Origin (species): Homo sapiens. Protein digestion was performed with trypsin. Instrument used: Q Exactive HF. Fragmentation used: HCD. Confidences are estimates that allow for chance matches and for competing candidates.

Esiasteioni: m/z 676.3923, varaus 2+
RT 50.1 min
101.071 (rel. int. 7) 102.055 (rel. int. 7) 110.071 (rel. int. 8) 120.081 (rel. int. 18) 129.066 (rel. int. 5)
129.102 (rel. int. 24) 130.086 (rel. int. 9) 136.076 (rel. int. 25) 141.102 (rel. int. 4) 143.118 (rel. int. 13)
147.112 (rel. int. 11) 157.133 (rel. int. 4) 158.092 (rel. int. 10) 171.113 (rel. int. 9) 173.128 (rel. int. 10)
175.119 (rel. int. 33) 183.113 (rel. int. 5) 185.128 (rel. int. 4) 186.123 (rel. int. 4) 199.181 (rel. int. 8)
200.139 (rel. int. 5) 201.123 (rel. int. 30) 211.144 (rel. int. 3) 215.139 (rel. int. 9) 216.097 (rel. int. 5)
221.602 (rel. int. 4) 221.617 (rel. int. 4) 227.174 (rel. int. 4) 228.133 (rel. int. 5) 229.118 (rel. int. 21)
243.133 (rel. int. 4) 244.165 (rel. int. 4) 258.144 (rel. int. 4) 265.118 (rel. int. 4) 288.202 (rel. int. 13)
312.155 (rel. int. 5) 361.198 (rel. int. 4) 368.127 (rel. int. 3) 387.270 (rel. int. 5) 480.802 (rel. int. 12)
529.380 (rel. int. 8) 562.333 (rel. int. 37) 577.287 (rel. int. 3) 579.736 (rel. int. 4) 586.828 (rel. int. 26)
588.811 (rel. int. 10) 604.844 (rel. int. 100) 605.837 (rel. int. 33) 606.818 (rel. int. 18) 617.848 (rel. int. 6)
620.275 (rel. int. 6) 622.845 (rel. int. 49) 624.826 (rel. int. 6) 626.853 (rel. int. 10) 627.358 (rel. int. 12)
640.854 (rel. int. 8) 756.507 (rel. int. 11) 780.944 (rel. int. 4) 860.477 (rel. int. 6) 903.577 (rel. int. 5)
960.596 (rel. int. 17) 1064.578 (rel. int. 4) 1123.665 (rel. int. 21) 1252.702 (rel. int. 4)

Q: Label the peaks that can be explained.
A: y1 +R = 175.119, y2 +L = 288.202, y3 +V = 387.270, y4 +K[Methyl] = 529.380, y6 +QV = 756.507, y7 +F = 903.577, y8 +G = 960.596, y8++ = 480.802, y9 +Y = 1123.665, y9++ = 562.333, y10 +E = 1252.702, y10++ = 626.853, b2 +VE = 229.118, b9 = 1064.578, y1-NH3 = 158.092, y10-H2O++ = 617.848, a2 = 201.123, Imm-Q = 101.071, Imm-E = 102.055, Imm-F = 120.081, Imm-Y = 136.076, y10++ M+1 = 627.358

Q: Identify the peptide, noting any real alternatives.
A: VEYGFQVK[Methyl]VLR
Chance of being right: 90%
Could also be: none close

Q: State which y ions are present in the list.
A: y1, y2, y3, y4, y6, y7, y8, y9 and y10.

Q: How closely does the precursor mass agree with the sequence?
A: The error is +3.0 ppm, given a calculated m/z of 676.3903.